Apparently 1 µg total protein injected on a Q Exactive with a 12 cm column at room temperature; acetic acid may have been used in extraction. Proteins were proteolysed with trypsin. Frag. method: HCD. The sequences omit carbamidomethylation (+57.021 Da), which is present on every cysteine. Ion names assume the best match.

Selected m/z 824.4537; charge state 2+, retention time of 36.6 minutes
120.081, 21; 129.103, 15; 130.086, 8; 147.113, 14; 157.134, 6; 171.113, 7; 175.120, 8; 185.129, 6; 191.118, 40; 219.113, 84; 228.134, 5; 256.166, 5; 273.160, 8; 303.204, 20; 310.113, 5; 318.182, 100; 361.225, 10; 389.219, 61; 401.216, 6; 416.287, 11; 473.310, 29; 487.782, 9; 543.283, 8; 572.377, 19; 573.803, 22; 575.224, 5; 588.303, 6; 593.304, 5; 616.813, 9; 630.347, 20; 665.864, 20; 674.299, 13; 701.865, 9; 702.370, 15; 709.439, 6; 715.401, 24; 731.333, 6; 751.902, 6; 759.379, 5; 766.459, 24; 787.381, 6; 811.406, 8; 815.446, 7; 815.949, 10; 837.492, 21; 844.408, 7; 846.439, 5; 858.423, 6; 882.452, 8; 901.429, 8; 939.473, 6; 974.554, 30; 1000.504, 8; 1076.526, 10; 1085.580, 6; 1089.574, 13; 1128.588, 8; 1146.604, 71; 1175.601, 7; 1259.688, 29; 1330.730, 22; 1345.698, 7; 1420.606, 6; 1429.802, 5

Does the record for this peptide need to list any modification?
No reportable modification.

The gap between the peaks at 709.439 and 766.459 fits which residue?
Between the peaks lies a gap of 57.020, matching glycine (G), for which the residue mass is 57.021.

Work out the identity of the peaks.
y1 +K 147.113
y3 +GV 303.204
y4 +L 416.287
y5 +G 473.310
y6 +V 572.377
y7 +H 709.439
y8 +G 766.459
y9 +A 837.492
y10 +H 974.554
y10++ 487.782
y11 +D 1089.574
y12 +G 1146.604
y12++ 573.803
y13 +I 1259.688
y13++ 630.347
y14 +A 1330.730
y14++ 665.864
y15 +V 1429.802
y15++ 715.401
b2 +AF 219.113
b3 +V 318.182
b4 +A 389.219
b8 811.406
b9 +A 882.452
b10 +G 939.473
b11 +H 1076.526
b12 +V 1175.601
b12++ 588.303
b13++ +G 616.813
b14 +L 1345.698
b15++ +G 701.865
y1-H2O 129.103
y1-NH3 130.086
y12-H2O 1128.588
a2 191.118
a4 361.225
p-H2O++ 815.446
p-NH3++ 815.949
int(AI-CO) 157.134
int(VA) 171.113
int(AI) 185.129
int(GLG) 228.134
int(GDH) 310.113
Imm-F 120.081
b15++ M+1 702.370

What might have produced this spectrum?
1. AFVAIGDHAGHVGLGVK (0.99)

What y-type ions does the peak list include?
y1, y3, y4, y5, y6, y7, y8, y9, y10, y11, y12, y13, y14 and y15.

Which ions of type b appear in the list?
b2, b3, b4, b8, b9, b10, b11, b12, b13, b14 and b15.

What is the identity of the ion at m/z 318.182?
m/z 318.182 = b3; the first 3 residues (AFV), charge 1+.